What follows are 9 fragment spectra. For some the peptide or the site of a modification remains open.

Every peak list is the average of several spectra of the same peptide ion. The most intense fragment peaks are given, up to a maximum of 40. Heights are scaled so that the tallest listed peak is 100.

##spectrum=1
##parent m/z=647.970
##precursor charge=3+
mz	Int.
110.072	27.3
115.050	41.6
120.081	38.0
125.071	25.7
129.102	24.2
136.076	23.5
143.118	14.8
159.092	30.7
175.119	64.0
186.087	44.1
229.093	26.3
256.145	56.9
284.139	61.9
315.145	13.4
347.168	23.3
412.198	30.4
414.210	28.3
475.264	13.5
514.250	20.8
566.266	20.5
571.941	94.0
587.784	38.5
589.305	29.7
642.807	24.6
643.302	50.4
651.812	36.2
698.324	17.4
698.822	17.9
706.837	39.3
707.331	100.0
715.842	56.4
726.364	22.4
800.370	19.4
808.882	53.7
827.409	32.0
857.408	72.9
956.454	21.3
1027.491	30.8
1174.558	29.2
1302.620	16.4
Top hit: (carb)-ANPWQQFAETHNKGDR
Estimated probability: 0.99
Source protein: Small ribosomal subunit protein bS1 (rpsA, P0AG67)
Residues whose order the peaks leave open: G14-D15
Marked peaks:
imm. H	110.072
b(1)	115.050
imm. F	120.081
imm. W	159.092
y(1)	175.119
b(2)	229.093
int(PW-CO)	256.145
int(PW)	284.139
int(WQ)	315.145
y(3)	347.168
int(PWQ)	412.198
y(7)²⁺	414.210
y(4)	475.264
y(9)²⁺	514.250
y(14)³⁺	571.941
y(10)²⁺	587.784
y(5)	589.305
y(11)-H2O²⁺	642.807
y(11)-NH3²⁺	643.302
y(11)²⁺	651.812
y(12)-H2O²⁺	706.837
y(12)-NH3²⁺	707.331
y(12)²⁺	715.842
y(6)	726.364
y(13)-NH3²⁺	800.370
y(13)²⁺	808.882
y(7)	827.409
y(14)²⁺	857.408
y(8)	956.454
y(9)	1027.491
y(10)	1174.558
y(11)	1302.620

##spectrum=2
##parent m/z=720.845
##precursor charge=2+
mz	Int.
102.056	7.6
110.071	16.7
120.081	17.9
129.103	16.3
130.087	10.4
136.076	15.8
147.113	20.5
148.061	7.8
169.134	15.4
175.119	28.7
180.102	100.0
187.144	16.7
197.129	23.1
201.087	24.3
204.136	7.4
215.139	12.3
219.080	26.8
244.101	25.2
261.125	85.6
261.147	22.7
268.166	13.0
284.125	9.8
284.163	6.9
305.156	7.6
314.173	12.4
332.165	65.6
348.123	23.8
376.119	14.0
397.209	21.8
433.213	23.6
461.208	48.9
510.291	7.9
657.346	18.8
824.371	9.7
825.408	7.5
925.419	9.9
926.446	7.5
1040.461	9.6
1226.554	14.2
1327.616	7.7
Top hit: ITSVDTPLGGDSEK with a sodium ion in place of a proton (+21.982 Da); the site is not settled
Estimated probability: 0.90
Source protein: RNA polymerase sigma factor RpoS (rpoS, P13445)
Marked peaks:
y(1)-H2O	129.103
y(1)-NH3	130.087
y(1)	147.113
a(2)	187.144
b(2)-H2O	197.129
b(2)	215.139
b(3)-H2O	284.163
y(8)	824.371
y(9)	925.419
y(10)	1040.461
y(12)	1226.554
y(13)	1327.616

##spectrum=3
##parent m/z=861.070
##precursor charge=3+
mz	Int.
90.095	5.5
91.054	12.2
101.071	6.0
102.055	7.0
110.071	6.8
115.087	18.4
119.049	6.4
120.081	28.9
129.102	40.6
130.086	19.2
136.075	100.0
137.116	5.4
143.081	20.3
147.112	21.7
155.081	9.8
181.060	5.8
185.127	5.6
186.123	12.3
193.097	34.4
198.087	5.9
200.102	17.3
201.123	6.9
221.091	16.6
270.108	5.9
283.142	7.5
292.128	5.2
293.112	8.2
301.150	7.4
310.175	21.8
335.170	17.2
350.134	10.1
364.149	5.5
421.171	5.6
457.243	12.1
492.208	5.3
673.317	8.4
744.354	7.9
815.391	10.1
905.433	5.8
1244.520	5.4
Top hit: AAGYELGKDITLAM(cam)DC(cam)AASEFYK
Estimated probability: 0.85
Source protein: Enolase (eno, P0A6P9)
Residues whose order the peaks leave open: Y4-E5, L6-D9, I10-C16, S19-E20
Marked peaks:
imm. E	102.055
a(2)	115.087
imm. F	120.081
y(1)-H2O	129.102
y(1)-NH3	130.086
imm. Y	136.075
b(2)	143.081
y(1)	147.112
int(LA)	185.127
int(GK)	186.123
int(GY-CO)	193.097
b(3)	200.102
int(GY)	221.091
int(AGY)	292.128
int(YE)	293.112
int(GKD)	301.150
y(2)	310.175
int(GYE)	350.134
int(SEF)	364.149
int(AGYE)	421.171
y(3)	457.243
b(5)	492.208
y(5)	673.317
y(6)	744.354
y(7)	815.391
b(9)	905.433

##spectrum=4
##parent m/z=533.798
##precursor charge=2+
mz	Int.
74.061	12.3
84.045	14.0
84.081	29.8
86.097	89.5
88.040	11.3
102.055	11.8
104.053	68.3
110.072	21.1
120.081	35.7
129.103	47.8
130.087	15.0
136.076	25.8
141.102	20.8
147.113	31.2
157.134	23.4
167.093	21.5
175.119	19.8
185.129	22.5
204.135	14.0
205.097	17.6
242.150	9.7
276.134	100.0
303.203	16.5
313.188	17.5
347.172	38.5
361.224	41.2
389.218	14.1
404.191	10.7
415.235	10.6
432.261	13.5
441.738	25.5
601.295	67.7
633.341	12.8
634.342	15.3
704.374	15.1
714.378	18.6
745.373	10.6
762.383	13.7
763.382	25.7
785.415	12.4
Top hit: LAPALPANDGK
Estimated probability: 0.99
Source protein: Uncharacterized protein YneG (yneG, P76148)
Residues whose order the peaks leave open: L1-A2, P6-D9
Marked peaks:
imm. K-NH3	84.081
imm. L/I	86.097
imm. D	88.040
y(1)-H2O	129.103
y(1)-NH3	130.087
y(1)	147.113
a(2)	157.134
b(2)	185.129
y(2)	204.135
y(9)²⁺	441.738
y(6)	601.295
y(7)	714.378
y(8)	785.415

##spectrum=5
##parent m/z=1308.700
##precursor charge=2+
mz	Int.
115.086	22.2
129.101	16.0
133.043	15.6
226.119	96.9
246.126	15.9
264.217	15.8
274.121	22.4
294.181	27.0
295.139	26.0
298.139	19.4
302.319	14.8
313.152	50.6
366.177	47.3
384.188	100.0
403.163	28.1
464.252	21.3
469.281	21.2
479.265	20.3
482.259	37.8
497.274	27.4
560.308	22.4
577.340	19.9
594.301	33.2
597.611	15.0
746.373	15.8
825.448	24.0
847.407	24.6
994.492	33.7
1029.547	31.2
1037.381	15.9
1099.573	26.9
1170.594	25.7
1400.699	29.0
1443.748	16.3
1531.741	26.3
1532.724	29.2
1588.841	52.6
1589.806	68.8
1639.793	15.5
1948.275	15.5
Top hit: PQSALFTGIIPPVSTIFTADGQLDK
Estimated probability: 0.90
Source protein: Putative 2-dehydro-3-deoxy-D-gluconate aldolase YagE (yagE, P75682)
Residues whose order the peaks leave open: P1-Q2, F6-I10, P11-I16, A19-D20, G21-K25
Marked peaks:
y(1)-H2O	129.101
b(2)	226.119
int(PPV)	294.181
b(3)-H2O	295.139
b(3)	313.152
b(4)-H2O	366.177
b(4)	384.188
a(5)	469.281
b(5)-H2O	479.265
int(PPVST)	482.259
b(5)	497.274
y(5)	560.308
y(7)	746.373
y(8)	847.407
y(9)	994.492
y(15)	1588.841

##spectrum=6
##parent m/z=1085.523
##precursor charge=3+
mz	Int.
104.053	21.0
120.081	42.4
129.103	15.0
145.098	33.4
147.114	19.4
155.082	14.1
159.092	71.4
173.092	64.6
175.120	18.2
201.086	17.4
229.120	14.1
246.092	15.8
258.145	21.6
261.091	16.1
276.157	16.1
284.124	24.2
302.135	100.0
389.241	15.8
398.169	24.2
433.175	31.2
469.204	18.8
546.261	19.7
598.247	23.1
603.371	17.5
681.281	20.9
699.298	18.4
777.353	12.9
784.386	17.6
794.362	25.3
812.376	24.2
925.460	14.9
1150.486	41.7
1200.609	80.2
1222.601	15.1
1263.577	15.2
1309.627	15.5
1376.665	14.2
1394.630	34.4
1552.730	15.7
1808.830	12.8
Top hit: TAEMLLGEQENVGWIDFVPGENAETLIEK with a sodium ion in place of a proton (+21.982 Da); the site is not settled
Estimated probability: 0.90
Source protein: PTS system mannose-specific EIIAB component (manX, P69797)
Marked peaks:
imm. M	104.053
imm. F	120.081
y(1)-H2O	129.103
a(2)	145.098
y(1)	147.114
b(2)-H2O	155.082
imm. W	159.092
b(2)	173.092
int(AE)	201.086
int(ID)	229.120
y(2)-H2O	258.145
int(EM)	261.091
y(2)	276.157
b(3)-H2O	284.124
b(3)	302.135
y(3)	389.241
int(PGEN)	398.169
b(4)	433.175
int(PGENA)	469.204
b(5)	546.261
int(PGENAE)	598.247
y(5)	603.371
y(11)	1200.609
b(13)	1394.630
b(16)	1808.830

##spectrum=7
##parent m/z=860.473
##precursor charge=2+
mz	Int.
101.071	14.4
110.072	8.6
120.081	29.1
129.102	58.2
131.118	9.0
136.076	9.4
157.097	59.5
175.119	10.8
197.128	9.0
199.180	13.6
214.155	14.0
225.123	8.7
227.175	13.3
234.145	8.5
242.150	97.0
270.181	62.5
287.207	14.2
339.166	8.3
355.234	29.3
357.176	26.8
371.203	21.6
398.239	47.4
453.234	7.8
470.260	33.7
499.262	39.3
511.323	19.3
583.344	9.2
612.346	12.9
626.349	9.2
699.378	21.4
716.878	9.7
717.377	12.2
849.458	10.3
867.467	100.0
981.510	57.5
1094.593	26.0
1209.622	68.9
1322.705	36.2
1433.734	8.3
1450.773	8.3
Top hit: (carb)-IIQIDINPASIGAHSK
Estimated probability: 0.99
Source protein: Pyruvate dehydrogenase [ubiquinone] (poxB, P07003)
Residues whose order the peaks leave open: P8-A9, G12-A13, S15-K16
Marked peaks:
imm. Q	101.071
imm. H	110.072
a(1)	129.102
b(1)	157.097
int(IQ-CO)	214.155
y(2)	234.145
int(IQ)	242.150
b(2)	270.181
int(IQI)	355.234
int(QID)	357.176
y(3)	371.203
b(3)	398.239
int(IQID)	470.260
y(5)	499.262
b(4)	511.323
y(6)	612.346
b(5)	626.349
y(7)	699.378
y(14)-H2O²⁺	716.878
y(14)-NH3²⁺	717.377
y(9)-H2O	849.458
y(9)	867.467
y(10)	981.510
y(11)	1094.593
y(12)	1209.622
y(13)	1322.705
y(14)-NH3	1433.734
y(14)	1450.773

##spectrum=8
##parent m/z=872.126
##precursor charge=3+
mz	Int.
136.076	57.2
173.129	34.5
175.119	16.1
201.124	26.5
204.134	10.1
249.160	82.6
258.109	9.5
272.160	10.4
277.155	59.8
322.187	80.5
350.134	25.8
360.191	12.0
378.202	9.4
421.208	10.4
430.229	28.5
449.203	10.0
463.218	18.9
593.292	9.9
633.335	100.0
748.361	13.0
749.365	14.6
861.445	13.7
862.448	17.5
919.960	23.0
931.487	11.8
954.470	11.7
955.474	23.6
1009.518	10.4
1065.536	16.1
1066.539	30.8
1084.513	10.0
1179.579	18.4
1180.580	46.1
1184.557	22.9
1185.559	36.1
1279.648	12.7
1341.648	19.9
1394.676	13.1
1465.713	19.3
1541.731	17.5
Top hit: IYTLTLAPSLDSATITPQIYPEGK with a sodium ion in place of a proton (+21.982 Da); the site is not settled
Estimated probability: 0.90
Source protein: ATP-dependent 6-phosphofructokinase isozyme 2 (pfkB, P06999)
Marked peaks:
imm. Y	136.076
y(2)	204.134
a(2)	249.160
b(2)	277.155
b(3)-H2O	360.191
b(3)	378.202
y(4)	430.229
y(5)	593.292
y(17)²⁺	919.960
y(8)	931.487
y(18)²⁺	955.474
b(12)-H2O	1279.648
y(14)	1541.731

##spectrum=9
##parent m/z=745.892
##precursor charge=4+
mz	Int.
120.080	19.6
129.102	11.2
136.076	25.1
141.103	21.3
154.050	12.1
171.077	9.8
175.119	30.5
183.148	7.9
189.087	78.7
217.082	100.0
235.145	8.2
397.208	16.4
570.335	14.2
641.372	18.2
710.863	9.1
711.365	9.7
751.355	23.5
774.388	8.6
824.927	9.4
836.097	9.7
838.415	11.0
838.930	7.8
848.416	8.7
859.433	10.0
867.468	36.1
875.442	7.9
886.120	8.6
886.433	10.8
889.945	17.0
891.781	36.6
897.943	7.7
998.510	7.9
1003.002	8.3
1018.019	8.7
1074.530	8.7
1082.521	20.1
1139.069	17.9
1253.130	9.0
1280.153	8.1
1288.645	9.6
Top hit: SEIPAEVIEQLVFGQVVQM(ox)PEAPNIAR
Estimated probability: 0.50
Next best: SEIP(ox)AEVIEQLVFGQVVQMPEAPNIAR (0.10)
Marked peaks (best match):
imm. F	120.080
y(1)	175.119
a(2)	189.087
b(2)	217.082
int(PAEV)	397.208
y(5)	570.335
y(6)	641.372
y(8)	867.468
y(18)-NH3²⁺	998.510

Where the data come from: The sample originates from Escherichia coli. Fragmentation = HCD.